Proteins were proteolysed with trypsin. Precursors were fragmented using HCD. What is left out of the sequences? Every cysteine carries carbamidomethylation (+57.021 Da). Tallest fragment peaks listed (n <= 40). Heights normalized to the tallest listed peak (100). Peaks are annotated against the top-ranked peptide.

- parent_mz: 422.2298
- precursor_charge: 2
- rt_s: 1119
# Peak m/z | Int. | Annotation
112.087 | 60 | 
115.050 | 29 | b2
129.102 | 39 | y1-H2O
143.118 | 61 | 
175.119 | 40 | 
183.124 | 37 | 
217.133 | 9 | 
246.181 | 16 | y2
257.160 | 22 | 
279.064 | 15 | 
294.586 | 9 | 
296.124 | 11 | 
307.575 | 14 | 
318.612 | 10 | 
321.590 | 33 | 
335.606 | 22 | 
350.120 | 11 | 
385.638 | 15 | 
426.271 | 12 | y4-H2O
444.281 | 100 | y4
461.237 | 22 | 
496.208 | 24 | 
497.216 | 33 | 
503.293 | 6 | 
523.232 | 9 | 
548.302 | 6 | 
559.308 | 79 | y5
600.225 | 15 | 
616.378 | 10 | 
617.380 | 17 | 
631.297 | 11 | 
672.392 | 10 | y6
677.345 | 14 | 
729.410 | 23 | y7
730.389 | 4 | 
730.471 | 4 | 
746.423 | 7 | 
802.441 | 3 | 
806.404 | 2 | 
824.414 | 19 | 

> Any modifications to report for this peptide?
None to report.

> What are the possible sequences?
GGGIDPTVK
Estimated confidence: 99%

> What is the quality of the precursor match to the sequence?
From the calculated m/z, 422.2322, an error of -5.6 ppm follows.

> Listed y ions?
y2, y4, y5, y6 and y7.